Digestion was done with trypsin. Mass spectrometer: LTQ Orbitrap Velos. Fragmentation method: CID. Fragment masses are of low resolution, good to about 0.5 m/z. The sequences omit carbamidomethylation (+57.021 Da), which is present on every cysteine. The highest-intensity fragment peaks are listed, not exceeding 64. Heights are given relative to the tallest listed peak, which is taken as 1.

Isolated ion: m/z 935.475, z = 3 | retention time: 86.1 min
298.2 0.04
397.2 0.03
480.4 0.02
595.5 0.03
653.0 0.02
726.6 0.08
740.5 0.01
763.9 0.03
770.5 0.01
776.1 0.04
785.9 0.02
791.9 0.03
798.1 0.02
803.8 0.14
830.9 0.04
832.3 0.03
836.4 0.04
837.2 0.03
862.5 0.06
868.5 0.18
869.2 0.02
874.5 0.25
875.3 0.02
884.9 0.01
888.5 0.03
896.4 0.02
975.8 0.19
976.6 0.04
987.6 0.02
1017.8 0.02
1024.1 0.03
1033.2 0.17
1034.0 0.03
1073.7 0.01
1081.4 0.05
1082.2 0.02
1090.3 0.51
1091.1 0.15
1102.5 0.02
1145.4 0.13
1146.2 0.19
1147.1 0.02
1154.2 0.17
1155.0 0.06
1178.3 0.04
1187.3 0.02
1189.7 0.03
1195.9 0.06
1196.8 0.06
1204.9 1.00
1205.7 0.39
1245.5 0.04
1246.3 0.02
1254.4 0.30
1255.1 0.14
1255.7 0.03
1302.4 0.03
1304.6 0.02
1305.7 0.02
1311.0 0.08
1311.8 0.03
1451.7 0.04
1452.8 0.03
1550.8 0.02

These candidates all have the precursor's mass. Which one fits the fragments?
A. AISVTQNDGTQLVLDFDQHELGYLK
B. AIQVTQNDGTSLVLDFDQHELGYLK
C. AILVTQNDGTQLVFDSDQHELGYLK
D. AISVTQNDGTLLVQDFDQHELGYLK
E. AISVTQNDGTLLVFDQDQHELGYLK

Final answer: C, AILVTQNDGTQLVFDSDQHELGYLK. b and y ions matched to peaks: 4 for A, 9 for B, 23 for C, 4 for D and 4 for E.

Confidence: almost certain
Fragment assignments:
y(8): 987.6
y(9): 1102.5
y(10): 1189.7
y(10)++: 595.5
y(11): 1304.6
y(12): 1451.7
y(12)++: 726.6
y(13): 1550.8
y(13)++: 776.1
y(14)++: 832.3
y(17)++: 975.8
y(19)++: 1090.3
y(21)++: 1204.9
y(21)+++: 803.8
y(22)++: 1254.4
y(23)++: 1311.0
y(23)+++: 874.5
b(3): 298.2
b(4): 397.2
b(7): 740.5
y(18)-H2O++: 1024.1
y(23)-H2O+++ or y(23)-NH3+++: 868.5
y(18)++ or b(19)-H2O++: 1033.2
y(20)-H2O++ or y(20)-NH3++: 1145.4
y(20)++ or b(21)-H2O++: 1154.2
y(11) isotope: 1305.7
y(12) isotope: 1452.8